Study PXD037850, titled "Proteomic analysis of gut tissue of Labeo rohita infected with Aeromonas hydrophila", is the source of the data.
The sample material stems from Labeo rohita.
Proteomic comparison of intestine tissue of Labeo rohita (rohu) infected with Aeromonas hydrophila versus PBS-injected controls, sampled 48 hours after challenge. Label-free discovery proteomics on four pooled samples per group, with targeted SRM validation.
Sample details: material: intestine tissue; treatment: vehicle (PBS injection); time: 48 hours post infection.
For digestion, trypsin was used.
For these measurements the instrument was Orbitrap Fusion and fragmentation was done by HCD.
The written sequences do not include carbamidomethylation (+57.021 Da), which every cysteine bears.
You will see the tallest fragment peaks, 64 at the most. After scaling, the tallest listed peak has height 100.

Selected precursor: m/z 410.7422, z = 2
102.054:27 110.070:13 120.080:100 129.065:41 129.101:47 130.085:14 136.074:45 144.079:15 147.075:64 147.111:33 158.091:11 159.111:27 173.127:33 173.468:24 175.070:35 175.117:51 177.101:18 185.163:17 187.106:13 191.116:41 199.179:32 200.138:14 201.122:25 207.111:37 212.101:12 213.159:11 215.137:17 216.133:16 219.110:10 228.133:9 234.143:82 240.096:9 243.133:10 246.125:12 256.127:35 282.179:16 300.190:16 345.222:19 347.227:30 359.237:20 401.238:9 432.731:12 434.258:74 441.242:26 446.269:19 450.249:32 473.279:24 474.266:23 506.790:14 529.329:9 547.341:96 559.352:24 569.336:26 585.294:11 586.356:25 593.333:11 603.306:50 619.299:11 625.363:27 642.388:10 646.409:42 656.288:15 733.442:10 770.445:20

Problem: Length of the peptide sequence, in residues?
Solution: Length: 8 residues.

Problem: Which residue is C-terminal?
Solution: K = lysine.

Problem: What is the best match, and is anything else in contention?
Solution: SSVLSLSK (prob. 99%)

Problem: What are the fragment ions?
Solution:
147.111 → y(1)
234.143 → y(2)
347.227 → y(3)
434.258 → y(4)
547.341 → y(5)
646.409 → y(6)
733.442 → y(7)
175.070 → b(2)
129.101 → y(1)-H2O
130.085 → y(1)-NH3
216.133 → y(2)-H2O
529.329 → y(5)-H2O
256.127 → b(3)-H2O
147.075 → a(2)
282.179 → int SVL-H2O
300.190 → int SVL
401.238 → int LSLS

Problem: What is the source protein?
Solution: ribonuclease H (H4Q32_029140, A0ABQ8L616), residues 72 to 79.

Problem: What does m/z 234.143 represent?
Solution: The ion y(2) accounts for m/z 234.143: the last 2 residues (SK), charge 1+.

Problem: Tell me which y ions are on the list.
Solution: y1, y2, y3, y4, y5, y6 and y7.